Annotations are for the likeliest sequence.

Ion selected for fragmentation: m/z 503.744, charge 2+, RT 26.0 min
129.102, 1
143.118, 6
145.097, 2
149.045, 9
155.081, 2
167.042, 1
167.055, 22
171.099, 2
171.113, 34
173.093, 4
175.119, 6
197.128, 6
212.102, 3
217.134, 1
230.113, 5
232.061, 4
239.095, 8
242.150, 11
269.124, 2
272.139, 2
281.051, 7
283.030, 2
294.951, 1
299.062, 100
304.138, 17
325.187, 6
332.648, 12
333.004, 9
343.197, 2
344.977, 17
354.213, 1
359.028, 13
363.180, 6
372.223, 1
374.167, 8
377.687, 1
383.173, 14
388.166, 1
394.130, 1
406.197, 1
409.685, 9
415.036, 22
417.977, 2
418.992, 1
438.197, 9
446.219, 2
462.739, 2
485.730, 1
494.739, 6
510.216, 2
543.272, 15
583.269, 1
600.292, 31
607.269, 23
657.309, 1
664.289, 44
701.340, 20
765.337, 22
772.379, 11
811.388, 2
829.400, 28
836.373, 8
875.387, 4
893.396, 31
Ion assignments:
  143.12 a2
  145.10 internal AT-CO
  155.08 internal GP
  171.11 b2
  173.09 internal AT
  175.12 y1
  212.10 internal GAT-H2O
  230.11 internal GAT
  242.15 b3
  272.14 y5-CH4SO^2+
  304.14 y5^2+
  325.19 b4-H2O
  332.65 y6^2+
  343.20 b4
  363.18 y3
  374.17 y7-H2O^2+
  383.17 y7^2+
  409.69 y8-H2O^2+
  438.20 y9-H2O^2+
  446.22 y4-CH4SO
  494.74 precursor-H2O^2+
  510.22 y4
  543.27 y5-CH4SO
  600.29 y6-CH4SO
  607.27 y5
  664.29 y6
  701.34 y7-CH4SO
  765.34 y7
  772.38 y8-CH4SO
  829.40 y9-CH4SO
  836.37 y8
  875.39 y9-H2O
  893.40 y9
Proposed sequence: LGATGPM[Oxidation]GMR (95%)
Chemical formula: C40H71N13O13S2
Bond coverage: 8 of 9
Protein: Scavenger receptor class A member 5 (SCARA5, Q6ZMJ2)
Position in protein: 353-362

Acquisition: organism=Homo sapiens. Protease for the digest: trypsin. Fragmented by HCD.